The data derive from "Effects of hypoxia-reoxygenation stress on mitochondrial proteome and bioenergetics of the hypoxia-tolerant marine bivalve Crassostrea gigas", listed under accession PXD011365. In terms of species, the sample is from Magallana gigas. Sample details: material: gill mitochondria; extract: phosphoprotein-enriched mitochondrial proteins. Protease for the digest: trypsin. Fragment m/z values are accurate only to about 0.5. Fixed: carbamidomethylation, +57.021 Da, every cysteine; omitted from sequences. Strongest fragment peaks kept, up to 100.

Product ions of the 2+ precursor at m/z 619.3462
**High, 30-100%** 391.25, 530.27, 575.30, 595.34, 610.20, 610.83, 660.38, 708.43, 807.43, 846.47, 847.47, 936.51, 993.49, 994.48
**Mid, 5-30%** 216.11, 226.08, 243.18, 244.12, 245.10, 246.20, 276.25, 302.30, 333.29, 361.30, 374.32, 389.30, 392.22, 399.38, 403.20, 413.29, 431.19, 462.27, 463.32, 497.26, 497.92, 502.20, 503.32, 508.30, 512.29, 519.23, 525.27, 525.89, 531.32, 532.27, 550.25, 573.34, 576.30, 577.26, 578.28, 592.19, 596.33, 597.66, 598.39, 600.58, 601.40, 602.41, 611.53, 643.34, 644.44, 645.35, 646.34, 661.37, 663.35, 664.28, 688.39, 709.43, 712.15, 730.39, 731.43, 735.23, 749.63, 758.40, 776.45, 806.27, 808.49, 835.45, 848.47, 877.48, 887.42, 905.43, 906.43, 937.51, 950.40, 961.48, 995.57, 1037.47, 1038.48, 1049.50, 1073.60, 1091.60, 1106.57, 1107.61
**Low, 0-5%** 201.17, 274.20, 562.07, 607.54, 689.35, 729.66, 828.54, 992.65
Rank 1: MGIEVLSFTIK
Estimated confidence: 99%
Runners-up: -
PTMs: none; Molecular formula: C57H96N12O16S; Precursor error: -0.8 ppm; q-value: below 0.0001; Order not shown by the fragments: T9-I10
Assigned peaks: 361.30 y3, 508.30 y4, 595.34 y5, 708.43 y6, 807.43 y7, 936.51 y8, 525.27 y9++, 1106.57 y10, 431.19 b4, 530.27 b5, 643.34 b6, 730.39 b7, 877.48 b8, 1091.60 b10, 243.18 y2-NH3, 413.29 b4-H2O, 512.29 b5-H2O, 1073.60 b10-H2O, 274.20 a3, 403.20 a4, 610.20 prec-H2O++, 531.32 b5 isotope, 596.33 y5 isotope, 644.44 b6 isotope, 709.43 y6 isotope, 808.49 y7 isotope, 937.51 y8 isotope, 1107.61 y10 isotope